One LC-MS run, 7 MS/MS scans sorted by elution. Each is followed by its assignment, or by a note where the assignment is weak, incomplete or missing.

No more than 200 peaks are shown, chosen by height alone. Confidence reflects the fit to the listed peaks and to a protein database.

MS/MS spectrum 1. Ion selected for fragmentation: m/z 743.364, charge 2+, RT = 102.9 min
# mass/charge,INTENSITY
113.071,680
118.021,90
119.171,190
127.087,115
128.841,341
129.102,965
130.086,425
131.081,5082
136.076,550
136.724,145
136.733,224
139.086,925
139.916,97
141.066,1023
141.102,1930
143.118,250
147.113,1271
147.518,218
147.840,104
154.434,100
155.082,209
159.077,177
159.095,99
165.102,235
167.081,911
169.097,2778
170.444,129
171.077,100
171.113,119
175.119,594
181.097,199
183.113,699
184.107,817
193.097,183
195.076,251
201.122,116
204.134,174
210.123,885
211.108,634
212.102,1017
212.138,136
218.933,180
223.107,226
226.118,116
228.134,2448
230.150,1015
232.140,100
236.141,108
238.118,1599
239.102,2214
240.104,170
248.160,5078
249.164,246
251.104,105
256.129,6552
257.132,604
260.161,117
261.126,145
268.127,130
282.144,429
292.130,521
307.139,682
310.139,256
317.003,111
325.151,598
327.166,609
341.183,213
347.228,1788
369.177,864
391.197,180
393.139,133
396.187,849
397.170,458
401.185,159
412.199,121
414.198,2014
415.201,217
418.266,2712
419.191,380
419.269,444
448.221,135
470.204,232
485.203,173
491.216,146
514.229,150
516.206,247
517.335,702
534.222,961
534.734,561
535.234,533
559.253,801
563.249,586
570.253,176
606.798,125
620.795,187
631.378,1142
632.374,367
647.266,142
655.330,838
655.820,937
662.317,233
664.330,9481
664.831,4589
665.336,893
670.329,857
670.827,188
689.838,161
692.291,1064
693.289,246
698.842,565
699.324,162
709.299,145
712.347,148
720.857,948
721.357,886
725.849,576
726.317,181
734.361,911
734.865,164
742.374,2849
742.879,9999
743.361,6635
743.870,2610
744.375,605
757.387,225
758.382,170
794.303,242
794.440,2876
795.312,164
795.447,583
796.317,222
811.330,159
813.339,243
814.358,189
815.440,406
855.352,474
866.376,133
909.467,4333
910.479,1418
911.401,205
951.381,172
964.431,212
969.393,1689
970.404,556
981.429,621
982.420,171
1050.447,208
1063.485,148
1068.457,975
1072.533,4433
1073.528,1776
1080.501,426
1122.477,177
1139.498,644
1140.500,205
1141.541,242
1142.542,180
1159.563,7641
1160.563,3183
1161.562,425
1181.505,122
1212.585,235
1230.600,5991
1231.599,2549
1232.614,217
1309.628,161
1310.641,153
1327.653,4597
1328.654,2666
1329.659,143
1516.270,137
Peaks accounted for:
| m/z | ion |
|---|---|
| 664.330 | y12++ |
| 1159.563 | y10 |
| 743.361 | prec++ |
| 256.129 | b2 |
| 1230.600 | y11 |
| 131.081 | a1 |
| 248.160 | y2 |
| 1327.653 | y12 |
| 664.831 | y12++ isotope |
| 1072.533 | y9 |
| 909.467 | y8 |
| 1160.563 | y10 isotope |
| 794.440 | y7 |
| 169.097 | int(PA) |
| 418.266 | y4 |
| 1328.654 | y12 isotope |
| 1231.599 | y11 isotope |
| 228.134 | a2 |
| 414.198 | b4 |
| 141.102 | int(PA-CO) |
| 347.228 | y3 |
| 1073.528 | y9 isotope |
| 969.393 | b8 |
| 238.118 | b2-H2O |
| 147.113 | y1 |
| 631.378 | y6 |
| 692.291 | b6 |
| 230.150 | y2-H2O |
| 1068.457 | b9 |
| 129.102 | y1-H2O |
| 534.222 | int(PASYD) |
| 655.820 | y12-NH3++ |
| 734.361 | prec-H2O++ |
| 665.336 | y12++ 2nd isotope |
| 396.187 | b4-H2O |
| 655.330 | y12-H2O++ |
| 559.253 | b5-H2O |
| 517.335 | y5 |
| 183.113 | int(VT-H2O) |
| 1139.498 | b10 |
| 327.166 | b3 |
| 257.132 | b2 isotope |
| 795.447 | y7 isotope |
| 970.404 | b8 isotope |
| 136.076 | imm. Y |
| 855.352 | b7 |
| 419.269 | y4 isotope |
| 130.086 | y1-NH3 |
| 1161.562 | y10 2nd isotope |
| 419.191 | int(PASY) |
| 143.118 | int(VA-CO) |
| 249.164 | y2 isotope |
| 693.289 | b6 isotope |
| 1212.585 | y11-H2O |
| 223.107 | int(SY-CO) |
| 415.201 | b4 isotope |
| 1050.447 | b9-H2O |
| 1140.500 | b10 isotope |
| 159.077 | b1 |
| 1122.477 | b10-NH3 |
| 951.381 | b8-H2O |
| 734.865 | prec-H2O++ isotope |
| 1329.659 | y12 2nd isotope |
| 448.221 | int(YNVA) |
| 393.139 | int(DYN) |
| 606.798 | y11-H2O++ |
| 171.113 | int(VA) |
| 201.122 | int(VT) |
| 251.104 | int(SY) |
Suggested sequence: (cam)-TPASYDYNVAVTK (0.45)

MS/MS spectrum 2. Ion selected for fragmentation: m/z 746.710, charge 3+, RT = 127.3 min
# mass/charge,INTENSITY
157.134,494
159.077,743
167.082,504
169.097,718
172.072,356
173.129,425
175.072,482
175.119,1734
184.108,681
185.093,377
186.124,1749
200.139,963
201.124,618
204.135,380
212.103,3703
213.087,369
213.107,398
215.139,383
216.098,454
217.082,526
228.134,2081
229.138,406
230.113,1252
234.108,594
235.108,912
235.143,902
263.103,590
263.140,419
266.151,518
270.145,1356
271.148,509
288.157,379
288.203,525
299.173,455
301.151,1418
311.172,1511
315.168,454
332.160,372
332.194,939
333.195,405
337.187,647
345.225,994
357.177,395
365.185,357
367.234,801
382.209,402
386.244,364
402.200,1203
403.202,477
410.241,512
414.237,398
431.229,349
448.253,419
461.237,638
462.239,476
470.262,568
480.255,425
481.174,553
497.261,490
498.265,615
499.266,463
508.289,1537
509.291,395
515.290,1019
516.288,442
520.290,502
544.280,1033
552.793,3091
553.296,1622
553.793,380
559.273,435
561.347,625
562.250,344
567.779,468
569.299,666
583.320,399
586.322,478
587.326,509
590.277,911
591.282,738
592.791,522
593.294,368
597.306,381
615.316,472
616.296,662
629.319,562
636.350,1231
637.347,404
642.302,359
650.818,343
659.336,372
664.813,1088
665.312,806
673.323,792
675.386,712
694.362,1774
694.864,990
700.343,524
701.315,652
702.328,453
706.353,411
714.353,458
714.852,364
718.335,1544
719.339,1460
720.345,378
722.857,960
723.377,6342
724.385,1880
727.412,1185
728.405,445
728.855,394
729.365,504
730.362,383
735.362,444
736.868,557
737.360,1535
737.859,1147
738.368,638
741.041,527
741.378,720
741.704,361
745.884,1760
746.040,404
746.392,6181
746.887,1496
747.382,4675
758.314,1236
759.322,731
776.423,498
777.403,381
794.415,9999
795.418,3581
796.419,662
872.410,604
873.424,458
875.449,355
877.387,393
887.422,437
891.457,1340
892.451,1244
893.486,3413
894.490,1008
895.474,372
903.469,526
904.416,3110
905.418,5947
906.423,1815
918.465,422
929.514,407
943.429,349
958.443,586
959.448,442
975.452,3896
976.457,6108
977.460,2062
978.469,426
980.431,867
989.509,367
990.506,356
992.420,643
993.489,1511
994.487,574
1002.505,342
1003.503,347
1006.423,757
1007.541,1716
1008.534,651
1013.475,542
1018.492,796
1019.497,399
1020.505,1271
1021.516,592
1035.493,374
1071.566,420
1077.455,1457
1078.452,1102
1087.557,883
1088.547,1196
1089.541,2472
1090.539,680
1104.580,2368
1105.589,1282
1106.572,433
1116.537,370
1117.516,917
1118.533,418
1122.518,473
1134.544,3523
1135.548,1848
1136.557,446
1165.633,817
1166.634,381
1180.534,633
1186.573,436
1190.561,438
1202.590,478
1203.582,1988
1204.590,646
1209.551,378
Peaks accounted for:
| m/z | ion |
|---|---|
| 794.415 | y7 |
| 723.377 | y6 |
| 795.418 | y7 isotope |
| 1134.544 | b9 |
| 893.486 | y8 |
| 552.793 | y10++ |
| 1104.580 | y10 |
| 724.385 | y6 isotope |
| 1135.548 | b9 isotope |
| 175.119 | y1 |
| 553.296 | y10++ isotope |
| 508.289 | y4 |
| 311.172 | int(PNV) |
| 891.457 | b7 |
| 1105.589 | y10 isotope |
| 1020.505 | b8 |
| 636.350 | y5 |
| 664.813 | b11-NH3++ |
| 544.280 | y10-NH3++ |
| 894.490 | y8 isotope |
| 345.225 | y3 |
| 722.857 | b12++ |
| 1117.516 | b9-NH3 |
| 235.143 | a2 |
| 1087.557 | y10-NH3 |
| 665.312 | b11-NH3++ isotope |
| 673.323 | b11++ |
| 741.378 | prec-NH3+++ isotope |
| 675.386 | b5 |
| 616.296 | b10++ |
| 796.419 | y7 2nd isotope |
| 1021.516 | b8 isotope |
| 741.041 | prec-NH3+++ |
| 288.203 | y2 |
| 776.423 | b6 |
| 567.779 | b9++ |
| 1136.557 | b9 2nd isotope |
| 887.422 | y16-NH3++ |
| 448.253 | b3 |
| 263.140 | b2 |
| 706.353 | y6-NH3 |
| 382.209 | int(PNVA) |
| 509.291 | y4 isotope |
| 553.793 | y10++ 2nd isotope |
| 659.336 | y17+++ |
| 1116.537 | b9-H2O |
| 989.509 | y9-H2O |
| 990.506 | y9-H2O isotope |
| 431.229 | b3-NH3 |
Suggested sequence: VYK(cam)LNTDENPNVASQYGIR (0.40) or (cam)-VYKLNTDENPNVASQYGIR (0.30)
The peaks do not settle the modification site.

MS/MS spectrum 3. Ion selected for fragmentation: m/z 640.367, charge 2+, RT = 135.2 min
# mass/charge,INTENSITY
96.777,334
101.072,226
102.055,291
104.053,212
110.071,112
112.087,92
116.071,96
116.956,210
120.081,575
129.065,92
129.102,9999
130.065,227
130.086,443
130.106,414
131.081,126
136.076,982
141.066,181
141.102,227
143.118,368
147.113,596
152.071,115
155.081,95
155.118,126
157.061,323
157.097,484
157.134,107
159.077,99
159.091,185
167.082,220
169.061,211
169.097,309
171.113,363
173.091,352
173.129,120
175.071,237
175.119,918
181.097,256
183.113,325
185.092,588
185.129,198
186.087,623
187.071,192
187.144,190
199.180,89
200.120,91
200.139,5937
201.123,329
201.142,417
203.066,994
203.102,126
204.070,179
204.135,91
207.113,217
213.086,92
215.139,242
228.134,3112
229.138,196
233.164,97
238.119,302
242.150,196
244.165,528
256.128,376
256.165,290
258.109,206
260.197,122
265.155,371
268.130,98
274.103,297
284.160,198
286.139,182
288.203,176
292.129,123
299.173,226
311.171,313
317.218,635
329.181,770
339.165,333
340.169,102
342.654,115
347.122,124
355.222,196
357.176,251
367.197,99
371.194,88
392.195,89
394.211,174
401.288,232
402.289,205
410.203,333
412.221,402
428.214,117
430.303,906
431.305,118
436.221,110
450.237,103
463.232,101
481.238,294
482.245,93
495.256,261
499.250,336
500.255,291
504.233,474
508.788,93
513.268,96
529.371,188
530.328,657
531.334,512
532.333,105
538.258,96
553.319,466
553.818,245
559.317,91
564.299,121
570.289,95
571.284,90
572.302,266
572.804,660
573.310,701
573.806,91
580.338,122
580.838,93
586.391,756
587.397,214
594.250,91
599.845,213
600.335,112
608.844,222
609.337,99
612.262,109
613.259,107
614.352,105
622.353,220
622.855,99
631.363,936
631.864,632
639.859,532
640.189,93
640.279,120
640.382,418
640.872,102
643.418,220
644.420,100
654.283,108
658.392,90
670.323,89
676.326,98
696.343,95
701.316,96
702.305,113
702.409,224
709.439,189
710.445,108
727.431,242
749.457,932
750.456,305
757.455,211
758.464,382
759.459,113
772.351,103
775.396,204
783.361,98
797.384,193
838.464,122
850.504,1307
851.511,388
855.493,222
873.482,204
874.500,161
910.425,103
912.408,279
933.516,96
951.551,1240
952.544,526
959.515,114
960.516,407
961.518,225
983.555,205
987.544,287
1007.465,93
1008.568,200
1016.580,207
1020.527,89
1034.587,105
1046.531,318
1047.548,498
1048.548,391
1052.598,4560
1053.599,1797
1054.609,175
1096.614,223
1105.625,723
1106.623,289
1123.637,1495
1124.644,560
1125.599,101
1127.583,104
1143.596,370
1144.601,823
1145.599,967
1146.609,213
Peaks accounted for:
| m/z | ion |
|---|---|
| 129.102 | a1 |
| 200.139 | a2 |
| 1052.598 | y10 |
| 228.134 | b2 |
| 1053.599 | y10 isotope |
| 1123.637 | y11 |
| 850.504 | y8 |
| 951.551 | y9 |
| 136.076 | imm. Y |
| 631.363 | prec-H2O++ |
| 749.457 | y7 |
| 430.303 | y4 |
| 329.181 | b3 |
| 586.391 | y6 |
| 1105.625 | y11-H2O |
| 317.218 | y3 |
| 631.864 | prec-H2O++ isotope |
| 147.113 | y1 |
| 185.092 | int(TT-H2O) |
| 1124.644 | y11 isotope |
| 157.097 | b1 |
| 553.319 | y11-H2O++ |
| 130.086 | y1-NH3 |
| 201.142 | a2 isotope |
| 130.106 | a1 isotope |
| 412.221 | b4-H2O |
| 851.511 | y8 isotope |
| 143.118 | int(LG-CO) |
| 171.113 | int(LG) |
| 173.091 | int(AT) |
| 311.171 | b3-H2O |
| 750.456 | y7 isotope |
| 1106.623 | y11-H2O isotope |
| 553.818 | y11-H2O++ isotope |
| 587.397 | y6 isotope |
| 229.138 | b2 isotope |
| 529.371 | y5 |
| 1054.609 | y10 2nd isotope |
| 203.102 | int(TT) |
| 260.197 | y2 |
| 431.305 | y4 isotope |
| 1034.587 | y10-H2O |
| 676.326 | b6-H2O |
| 513.268 | b5-H2O |
| 155.081 | int(AT-H2O) |
| 1020.527 | b10 |
Suggested sequence: (cam)-VATTTYGVLGIK (0.85)
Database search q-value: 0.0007

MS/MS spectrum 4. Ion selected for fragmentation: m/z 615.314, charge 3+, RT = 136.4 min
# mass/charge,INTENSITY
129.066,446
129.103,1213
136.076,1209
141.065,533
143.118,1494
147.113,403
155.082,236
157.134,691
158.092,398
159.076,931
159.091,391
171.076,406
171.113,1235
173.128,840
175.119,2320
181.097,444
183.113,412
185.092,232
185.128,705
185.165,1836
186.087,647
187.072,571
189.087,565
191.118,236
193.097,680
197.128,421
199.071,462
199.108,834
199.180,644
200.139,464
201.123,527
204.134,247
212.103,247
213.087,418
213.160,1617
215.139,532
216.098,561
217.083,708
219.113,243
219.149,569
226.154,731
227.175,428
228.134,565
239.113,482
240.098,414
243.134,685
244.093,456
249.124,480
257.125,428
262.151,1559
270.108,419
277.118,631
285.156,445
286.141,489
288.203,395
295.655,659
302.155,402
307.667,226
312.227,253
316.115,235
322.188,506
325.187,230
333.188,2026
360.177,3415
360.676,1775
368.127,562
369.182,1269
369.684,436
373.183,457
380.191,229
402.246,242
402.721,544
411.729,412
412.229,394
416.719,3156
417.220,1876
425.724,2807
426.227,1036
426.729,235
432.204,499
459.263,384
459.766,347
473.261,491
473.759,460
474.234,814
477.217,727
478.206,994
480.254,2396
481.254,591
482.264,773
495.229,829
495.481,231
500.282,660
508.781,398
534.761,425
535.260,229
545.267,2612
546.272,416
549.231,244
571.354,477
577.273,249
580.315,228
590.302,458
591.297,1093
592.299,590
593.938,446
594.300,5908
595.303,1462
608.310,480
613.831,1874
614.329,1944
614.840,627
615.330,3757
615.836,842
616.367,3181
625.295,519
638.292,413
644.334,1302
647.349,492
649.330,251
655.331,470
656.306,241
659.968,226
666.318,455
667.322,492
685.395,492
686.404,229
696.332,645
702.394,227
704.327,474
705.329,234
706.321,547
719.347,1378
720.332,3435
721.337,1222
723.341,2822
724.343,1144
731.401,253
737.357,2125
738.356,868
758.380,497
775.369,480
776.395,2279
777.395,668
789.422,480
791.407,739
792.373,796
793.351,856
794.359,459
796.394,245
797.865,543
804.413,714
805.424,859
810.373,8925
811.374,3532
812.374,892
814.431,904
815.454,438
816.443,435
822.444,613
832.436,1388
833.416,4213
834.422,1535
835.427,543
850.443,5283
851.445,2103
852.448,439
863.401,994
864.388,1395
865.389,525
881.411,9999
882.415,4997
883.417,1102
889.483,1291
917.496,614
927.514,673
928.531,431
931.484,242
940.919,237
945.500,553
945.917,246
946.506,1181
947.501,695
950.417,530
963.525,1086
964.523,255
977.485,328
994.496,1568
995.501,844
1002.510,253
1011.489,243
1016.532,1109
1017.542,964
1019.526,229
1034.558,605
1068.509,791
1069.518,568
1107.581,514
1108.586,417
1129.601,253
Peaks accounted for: none
Suggested sequence: unknown

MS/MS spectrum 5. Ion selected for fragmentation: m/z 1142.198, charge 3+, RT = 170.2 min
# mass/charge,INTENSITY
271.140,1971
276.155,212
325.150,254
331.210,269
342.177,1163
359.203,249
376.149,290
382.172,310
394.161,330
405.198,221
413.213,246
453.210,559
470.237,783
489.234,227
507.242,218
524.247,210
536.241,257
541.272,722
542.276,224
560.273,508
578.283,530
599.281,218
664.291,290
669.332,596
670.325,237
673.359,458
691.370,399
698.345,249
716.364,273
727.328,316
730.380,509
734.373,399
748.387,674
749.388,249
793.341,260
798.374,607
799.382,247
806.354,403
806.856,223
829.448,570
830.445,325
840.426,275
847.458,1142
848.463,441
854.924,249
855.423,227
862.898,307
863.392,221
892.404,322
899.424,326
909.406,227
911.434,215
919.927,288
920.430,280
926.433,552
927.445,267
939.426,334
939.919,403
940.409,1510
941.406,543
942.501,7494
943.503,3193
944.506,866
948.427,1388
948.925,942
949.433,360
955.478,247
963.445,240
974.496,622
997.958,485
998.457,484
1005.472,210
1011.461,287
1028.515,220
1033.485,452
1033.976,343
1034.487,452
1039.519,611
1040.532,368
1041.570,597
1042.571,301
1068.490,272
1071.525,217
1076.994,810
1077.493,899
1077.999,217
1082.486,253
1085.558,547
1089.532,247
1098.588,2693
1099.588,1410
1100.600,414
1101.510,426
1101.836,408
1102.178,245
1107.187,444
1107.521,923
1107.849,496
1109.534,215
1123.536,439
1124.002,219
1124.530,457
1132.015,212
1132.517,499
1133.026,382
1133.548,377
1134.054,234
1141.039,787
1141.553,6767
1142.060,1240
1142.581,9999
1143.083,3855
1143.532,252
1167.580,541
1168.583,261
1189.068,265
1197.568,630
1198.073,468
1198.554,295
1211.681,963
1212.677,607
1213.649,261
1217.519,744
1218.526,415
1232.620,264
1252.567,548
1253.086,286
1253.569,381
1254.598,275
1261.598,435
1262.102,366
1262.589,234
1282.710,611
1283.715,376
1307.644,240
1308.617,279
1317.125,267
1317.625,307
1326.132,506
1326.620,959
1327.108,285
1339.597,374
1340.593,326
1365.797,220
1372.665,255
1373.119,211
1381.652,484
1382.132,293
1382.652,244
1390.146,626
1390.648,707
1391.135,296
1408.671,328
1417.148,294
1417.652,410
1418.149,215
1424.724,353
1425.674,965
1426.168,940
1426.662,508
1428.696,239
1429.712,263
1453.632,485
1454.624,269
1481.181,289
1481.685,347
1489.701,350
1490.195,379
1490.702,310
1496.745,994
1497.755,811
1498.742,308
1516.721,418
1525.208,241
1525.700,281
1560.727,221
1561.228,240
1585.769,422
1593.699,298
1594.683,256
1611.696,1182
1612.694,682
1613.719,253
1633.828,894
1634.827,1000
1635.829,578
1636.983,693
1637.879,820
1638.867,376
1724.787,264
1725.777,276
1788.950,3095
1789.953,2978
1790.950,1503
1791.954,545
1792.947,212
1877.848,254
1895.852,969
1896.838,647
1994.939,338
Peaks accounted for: none
Suggested sequence: unidentified

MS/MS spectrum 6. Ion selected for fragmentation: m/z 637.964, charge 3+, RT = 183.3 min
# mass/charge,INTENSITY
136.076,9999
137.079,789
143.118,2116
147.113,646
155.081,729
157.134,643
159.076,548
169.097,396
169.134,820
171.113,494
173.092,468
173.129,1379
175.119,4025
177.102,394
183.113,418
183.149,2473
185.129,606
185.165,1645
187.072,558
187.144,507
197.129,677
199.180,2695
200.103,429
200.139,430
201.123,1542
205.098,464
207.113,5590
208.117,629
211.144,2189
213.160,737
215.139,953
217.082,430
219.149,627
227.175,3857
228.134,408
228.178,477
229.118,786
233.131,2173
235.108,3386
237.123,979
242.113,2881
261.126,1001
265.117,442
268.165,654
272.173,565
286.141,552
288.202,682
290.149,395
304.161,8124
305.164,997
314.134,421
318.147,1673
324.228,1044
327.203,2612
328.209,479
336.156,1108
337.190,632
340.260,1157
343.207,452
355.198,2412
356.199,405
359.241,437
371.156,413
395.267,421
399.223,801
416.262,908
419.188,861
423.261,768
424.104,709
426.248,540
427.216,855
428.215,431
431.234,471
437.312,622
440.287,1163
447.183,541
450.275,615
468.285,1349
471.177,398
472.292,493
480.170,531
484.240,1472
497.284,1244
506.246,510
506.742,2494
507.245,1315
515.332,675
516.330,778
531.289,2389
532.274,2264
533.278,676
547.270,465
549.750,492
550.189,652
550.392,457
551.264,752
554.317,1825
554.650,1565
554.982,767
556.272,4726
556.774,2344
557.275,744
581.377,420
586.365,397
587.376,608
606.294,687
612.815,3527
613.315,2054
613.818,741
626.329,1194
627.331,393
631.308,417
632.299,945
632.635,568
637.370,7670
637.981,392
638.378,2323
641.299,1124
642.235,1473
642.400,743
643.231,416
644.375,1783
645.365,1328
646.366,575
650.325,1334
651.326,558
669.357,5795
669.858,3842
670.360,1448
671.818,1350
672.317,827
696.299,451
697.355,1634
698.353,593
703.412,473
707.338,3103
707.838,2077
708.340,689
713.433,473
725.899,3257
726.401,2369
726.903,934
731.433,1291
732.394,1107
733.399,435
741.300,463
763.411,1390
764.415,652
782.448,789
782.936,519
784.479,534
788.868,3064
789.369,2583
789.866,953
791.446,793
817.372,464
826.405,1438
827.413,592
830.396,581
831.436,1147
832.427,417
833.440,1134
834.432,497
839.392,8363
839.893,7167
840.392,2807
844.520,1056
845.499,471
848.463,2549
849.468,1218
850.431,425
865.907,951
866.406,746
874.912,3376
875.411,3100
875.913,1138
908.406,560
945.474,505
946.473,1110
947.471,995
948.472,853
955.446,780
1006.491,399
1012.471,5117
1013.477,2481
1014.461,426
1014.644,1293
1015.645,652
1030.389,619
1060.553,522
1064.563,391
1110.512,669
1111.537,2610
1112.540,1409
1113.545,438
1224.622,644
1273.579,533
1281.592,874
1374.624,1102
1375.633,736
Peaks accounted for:
| m/z | ion |
|---|---|
| 136.076 | imm. Y |
| 839.392 | y15++ |
| 304.161 | y2 |
| 839.893 | y15++ isotope |
| 207.113 | a2 |
| 175.119 | y1 |
| 235.108 | b2 |
| 874.912 | y16++ |
| 707.338 | y13++ |
| 875.411 | y16++ isotope |
| 788.868 | y14++ |
| 840.392 | y15++ 2nd isotope |
| 789.369 | y14++ isotope |
| 532.274 | y4 |
| 707.838 | y13++ isotope |
| 318.147 | b3-H2O |
| 671.818 | y12++ |
| 875.913 | y16++ 2nd isotope |
| 833.440 | y7 |
| 336.156 | b3 |
| 732.394 | y6 |
| 305.164 | y2 isotope |
| 789.866 | y14++ 2nd isotope |
| 865.907 | y16-H2O++ |
| 419.188 | y3 |
| 672.317 | y12++ isotope |
| 137.079 | imm. Y isotope |
| 866.406 | y16-H2O++ isotope |
| 708.340 | y13++ 2nd isotope |
| 606.294 | y11++ |
| 533.278 | y4 isotope |
| 208.117 | a2 isotope |
| 549.750 | y10++ |
| 733.399 | y6 isotope |
Suggested sequence: YATYAMLAGDTSILDER with a sodium ion in place of a proton (+21.982 Da); the site is not settled (0.90)

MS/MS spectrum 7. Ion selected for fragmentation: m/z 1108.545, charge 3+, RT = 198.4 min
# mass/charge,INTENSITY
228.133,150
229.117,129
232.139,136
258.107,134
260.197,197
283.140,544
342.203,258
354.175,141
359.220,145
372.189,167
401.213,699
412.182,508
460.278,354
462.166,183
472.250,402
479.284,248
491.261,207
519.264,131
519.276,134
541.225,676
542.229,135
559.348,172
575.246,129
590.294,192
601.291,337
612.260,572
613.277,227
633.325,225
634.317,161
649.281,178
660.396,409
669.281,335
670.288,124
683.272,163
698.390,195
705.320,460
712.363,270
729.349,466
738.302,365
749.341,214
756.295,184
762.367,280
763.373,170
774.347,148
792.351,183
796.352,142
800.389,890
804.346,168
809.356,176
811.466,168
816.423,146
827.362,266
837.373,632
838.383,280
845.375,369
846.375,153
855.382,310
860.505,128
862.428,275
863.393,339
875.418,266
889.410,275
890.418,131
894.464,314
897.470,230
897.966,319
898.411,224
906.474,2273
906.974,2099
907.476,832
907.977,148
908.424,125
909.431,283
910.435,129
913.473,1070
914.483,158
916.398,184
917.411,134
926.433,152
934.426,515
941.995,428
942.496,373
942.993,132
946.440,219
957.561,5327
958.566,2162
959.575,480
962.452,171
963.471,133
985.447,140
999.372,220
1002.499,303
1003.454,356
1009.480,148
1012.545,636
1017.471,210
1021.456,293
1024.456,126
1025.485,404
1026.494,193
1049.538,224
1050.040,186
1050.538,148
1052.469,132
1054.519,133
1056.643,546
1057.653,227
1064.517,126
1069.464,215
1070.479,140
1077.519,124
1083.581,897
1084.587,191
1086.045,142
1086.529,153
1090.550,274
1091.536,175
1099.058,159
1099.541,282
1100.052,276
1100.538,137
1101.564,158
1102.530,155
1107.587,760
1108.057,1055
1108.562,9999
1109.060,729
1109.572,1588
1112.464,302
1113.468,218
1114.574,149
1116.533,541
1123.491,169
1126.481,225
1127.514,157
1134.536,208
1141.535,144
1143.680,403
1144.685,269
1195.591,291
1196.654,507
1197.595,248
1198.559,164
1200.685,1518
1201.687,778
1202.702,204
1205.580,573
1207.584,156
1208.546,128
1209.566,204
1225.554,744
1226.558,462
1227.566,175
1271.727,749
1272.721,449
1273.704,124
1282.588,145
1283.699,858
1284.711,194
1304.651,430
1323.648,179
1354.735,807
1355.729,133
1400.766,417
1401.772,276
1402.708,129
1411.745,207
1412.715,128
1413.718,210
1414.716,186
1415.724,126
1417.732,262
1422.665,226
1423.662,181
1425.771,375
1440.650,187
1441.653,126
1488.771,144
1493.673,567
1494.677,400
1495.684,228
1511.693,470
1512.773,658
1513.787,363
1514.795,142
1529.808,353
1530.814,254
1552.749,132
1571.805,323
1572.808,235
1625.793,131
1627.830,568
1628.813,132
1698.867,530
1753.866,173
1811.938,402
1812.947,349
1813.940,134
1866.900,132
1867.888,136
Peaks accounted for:
| m/z | ion |
|---|---|
| 913.473 | y18++ |
| 1225.554 | b10 |
| 1226.558 | b10 isotope |
| 660.396 | y6 |
| 460.278 | y4 |
| 909.431 | b7 |
| 762.367 | b6 |
| 1090.550 | y23-NH3++ |
| 342.203 | b3 |
| 633.325 | b5 |
| 1126.481 | b9 |
| 1049.538 | y22++ |
| 1069.464 | b8 |
| 260.197 | y2 |
| 1050.040 | y22++ isotope |
| 1227.566 | b10 2nd isotope |
| 559.348 | y5 |
| 763.373 | b6 isotope |
| 1099.058 | y23++ |
| 1207.584 | y25++ |
| 1102.530 | prec-NH3+++ |
| 1050.538 | y22++ 2nd isotope |
| 1282.588 | b11 |
| 910.435 | b7 isotope |
| 1208.546 | b10-NH3 |
Suggested sequence: LIDYQEFC(cam)GVGGSAPGQEEAGSVPTITVAELK selected as M+1 (0.90)
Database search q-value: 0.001

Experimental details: The protease used was trypsin. Instrument used: Q Exactive. Fragmentation used: HCD.